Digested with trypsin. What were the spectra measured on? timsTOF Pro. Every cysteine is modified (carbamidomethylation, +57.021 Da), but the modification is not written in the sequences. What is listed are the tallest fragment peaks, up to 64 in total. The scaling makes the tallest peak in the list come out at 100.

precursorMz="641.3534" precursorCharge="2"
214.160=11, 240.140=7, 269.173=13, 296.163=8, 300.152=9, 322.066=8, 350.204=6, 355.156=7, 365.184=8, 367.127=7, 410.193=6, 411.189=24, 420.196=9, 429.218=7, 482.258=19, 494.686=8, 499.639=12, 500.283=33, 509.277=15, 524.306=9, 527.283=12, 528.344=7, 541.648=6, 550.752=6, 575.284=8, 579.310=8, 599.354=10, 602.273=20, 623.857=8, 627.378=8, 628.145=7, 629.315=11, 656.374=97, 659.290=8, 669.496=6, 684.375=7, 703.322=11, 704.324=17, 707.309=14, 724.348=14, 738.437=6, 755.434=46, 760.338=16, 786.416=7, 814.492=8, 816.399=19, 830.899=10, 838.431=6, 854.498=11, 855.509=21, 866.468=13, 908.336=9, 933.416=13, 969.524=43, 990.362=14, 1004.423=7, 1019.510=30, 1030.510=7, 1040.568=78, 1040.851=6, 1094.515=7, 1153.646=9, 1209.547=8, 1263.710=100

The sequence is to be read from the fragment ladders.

The 2+ precursor ion, m/z 641.3534, has neutral mass 1280.692 Da.

We read the y series from the C-terminus, starting from water plus a proton (19.018):
y ion 500.283: +481.265 = a stretch of undetermined residues
y ion 599.354: +99.071 = V
y ion 656.374: +57.020 = G
y ion 755.434: +99.060 = V
y ion 854.498: +99.064 = V
y ion 969.524: +115.026 = D
y ion 1040.568: +71.044 = A
y ion 1153.646: +113.078 = L/I
Remainder from the last y ion to MH+: 128.05 = Q

The steps fix QLADVVGV<gap 481.265>, where a mass stands for residues that they leave open. L stands for leucine or isoleucine, which have the same mass.

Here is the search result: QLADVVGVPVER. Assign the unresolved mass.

PVER accounts for the 481.265 gap (calc. 481.265).
Its calculated mass is 1280.709 Da, and the precursor gives 1280.692.

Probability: 99%
Peak assignments:
296.163,b3-NH3+
300.152,LAD internal
411.189,b4-NH3+
500.283,y4+
509.277,b5-H2O+
527.283,b5+
599.354,y5+
656.374,y6+
755.434,y7+
854.498,y8+
969.524,y9+
1040.568,y10+
1153.646,y11+